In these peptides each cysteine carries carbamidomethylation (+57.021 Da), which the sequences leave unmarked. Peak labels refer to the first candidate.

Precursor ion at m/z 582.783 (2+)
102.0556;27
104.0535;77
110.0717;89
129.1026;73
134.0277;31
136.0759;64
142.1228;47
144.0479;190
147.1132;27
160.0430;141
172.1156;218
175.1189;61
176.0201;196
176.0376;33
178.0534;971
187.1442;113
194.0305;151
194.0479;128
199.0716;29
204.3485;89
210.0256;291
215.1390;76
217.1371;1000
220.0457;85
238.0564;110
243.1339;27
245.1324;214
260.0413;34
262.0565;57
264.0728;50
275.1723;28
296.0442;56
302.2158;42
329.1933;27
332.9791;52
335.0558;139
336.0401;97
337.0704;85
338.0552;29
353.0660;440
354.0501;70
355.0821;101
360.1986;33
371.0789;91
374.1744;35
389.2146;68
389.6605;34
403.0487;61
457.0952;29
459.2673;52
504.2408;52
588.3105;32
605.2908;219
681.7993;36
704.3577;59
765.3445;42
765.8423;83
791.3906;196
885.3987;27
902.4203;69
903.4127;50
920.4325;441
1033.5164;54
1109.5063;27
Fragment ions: 147.11 (y1) | 275.17 (y2) | 389.21 (y3) | 504.24 (y4) | 605.29 (y5) | 704.36 (y6) | 791.39 (y7) | 920.43 (y8) | 1033.52 (y9) | 245.13 (b2) | 374.17 (b3) | 129.10 (y1-H2O) | 902.42 (y8-H2O) | 903.41 (y8-NH3) | 217.14 (a2) | 102.06 (E immonium) | 104.05 (M immonium)
Likeliest peptide: MIESVTDNQK [99%]
Modifications: none
Theoretical neutral mass: 1163.5492 Da
Backbone bonds with an ion: 9 of 9
From protein: Ubiquitin carboxyl-terminal hydrolase 16 (USP16, Q9Y5T5)
Position in protein: 521-530
Taxon: Homo sapiens
Neutral mass: 1163.551 Da
Order not fixed by the main ion series: none

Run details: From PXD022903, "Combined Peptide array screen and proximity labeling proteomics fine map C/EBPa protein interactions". The biological source of the sample is Homo sapiens. Sample conditions: strain: NB4; material: cells; genotype: BirA* ligase only (control); extract: neutravidin pulldown of biotinylated proteins; method: BioID, label-free DDA, Q Exactive HF-X. The proteins had been digested by trypsin. Fragmented by HCD.